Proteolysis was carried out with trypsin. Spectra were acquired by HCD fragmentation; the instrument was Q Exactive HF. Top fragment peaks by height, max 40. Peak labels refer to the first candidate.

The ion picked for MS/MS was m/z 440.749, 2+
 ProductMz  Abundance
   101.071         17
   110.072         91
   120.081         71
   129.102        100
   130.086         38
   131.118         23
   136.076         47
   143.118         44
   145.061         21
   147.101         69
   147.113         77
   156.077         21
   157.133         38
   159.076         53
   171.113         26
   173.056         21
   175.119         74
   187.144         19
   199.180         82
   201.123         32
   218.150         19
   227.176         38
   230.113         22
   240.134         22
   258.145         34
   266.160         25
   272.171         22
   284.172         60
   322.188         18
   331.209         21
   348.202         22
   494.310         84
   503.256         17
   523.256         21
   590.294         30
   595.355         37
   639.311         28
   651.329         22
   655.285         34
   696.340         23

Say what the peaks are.
147.113 (y1); 284.172 (y2); 494.310 (y4); 595.355 (y5); 173.056 (b2); 129.102 (y1-18); 130.086 (y1-17); 266.160 (y2-18); 145.061 (a2); 258.145 (a3); 348.202 (internal PLH); 110.072 (immonium H)

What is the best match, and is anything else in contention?
1. DGLTPLHK (99%)

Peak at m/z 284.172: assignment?
That's y2 at m/z 284.172, in other words the last 2 residues (HK), charge 1+.

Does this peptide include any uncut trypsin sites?
Missed cleavages: none.